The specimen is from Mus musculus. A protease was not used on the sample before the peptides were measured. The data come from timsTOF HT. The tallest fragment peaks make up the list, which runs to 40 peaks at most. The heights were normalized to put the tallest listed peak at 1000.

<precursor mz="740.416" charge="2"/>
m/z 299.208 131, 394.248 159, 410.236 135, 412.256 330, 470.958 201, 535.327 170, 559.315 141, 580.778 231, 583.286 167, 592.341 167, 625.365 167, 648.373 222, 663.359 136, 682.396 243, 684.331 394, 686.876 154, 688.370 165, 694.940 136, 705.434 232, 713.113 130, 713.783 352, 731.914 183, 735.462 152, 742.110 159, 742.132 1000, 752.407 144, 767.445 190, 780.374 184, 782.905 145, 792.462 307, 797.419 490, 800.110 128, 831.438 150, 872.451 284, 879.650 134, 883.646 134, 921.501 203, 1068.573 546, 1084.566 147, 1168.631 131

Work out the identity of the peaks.
535.327 = y5, 592.341 = y6 +G, 705.434 = y7 +I, 792.462 = y8 +S, 921.501 = y9 +E, 1068.573 = y10 +F, 648.373 = y12 2+ +KV, 412.256 = b4, 559.315 = b5 +F, 688.370 = b6 +E, 394.248 = b4-H2O, 686.876 = b13-H2O 2+, 731.914 = precursor-NH3 2+, 299.208 = int. AKV

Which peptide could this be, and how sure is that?
[Acetyl]-AAKVFESIGKFGLA
Chance of being right: 99%
Other possibilities: none close